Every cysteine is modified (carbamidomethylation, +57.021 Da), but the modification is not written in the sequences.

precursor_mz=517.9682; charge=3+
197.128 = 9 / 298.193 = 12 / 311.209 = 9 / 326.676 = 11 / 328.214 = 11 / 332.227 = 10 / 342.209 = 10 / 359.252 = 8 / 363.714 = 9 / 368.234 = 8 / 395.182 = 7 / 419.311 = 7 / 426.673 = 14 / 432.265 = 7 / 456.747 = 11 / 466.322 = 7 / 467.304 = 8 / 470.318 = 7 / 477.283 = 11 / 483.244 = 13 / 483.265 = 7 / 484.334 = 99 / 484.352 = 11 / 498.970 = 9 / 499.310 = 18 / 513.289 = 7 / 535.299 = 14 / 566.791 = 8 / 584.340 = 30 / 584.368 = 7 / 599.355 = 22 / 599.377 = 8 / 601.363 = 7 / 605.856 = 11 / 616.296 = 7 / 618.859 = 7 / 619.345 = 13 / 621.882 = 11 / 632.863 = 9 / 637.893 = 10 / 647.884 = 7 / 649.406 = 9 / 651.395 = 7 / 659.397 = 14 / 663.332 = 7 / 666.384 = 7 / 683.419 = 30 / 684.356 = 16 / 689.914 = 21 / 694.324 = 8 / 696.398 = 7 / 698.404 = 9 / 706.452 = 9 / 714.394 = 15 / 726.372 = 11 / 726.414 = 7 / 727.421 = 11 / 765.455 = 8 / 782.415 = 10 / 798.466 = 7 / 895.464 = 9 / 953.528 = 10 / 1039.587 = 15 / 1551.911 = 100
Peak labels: y4 484.334, y5 599.355, y11++ 647.884, y12++ 698.404, b7 726.414, b7++ 363.714, b9 953.528, b9++ 477.283, b12++ 632.863, y4-NH3 467.304, b4-H2O 368.234
Best hit: GVTKKPDLNDPVLR
ID confidence: probable
Calculated mass: 1550.8780 Da | Mass error: +3.0 ppm | Intensity explained: 23% | Protein: Cytochrome b6-f complex subunit 4 (petD, P56774) | Protein positions: 2-15 | Species: Arabidopsis thaliana

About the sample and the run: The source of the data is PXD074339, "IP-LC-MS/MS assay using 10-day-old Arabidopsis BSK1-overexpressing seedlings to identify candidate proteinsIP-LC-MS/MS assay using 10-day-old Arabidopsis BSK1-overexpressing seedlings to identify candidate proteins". The sample analysed here came from Arabidopsis thaliana. Conditions of this sample: material: seedlings; time: 10 days; extract: anti-GFP immunoprecipitation. The sample was digested using trypsin. Instrument = timsTOF Pro; fragmentation = CID.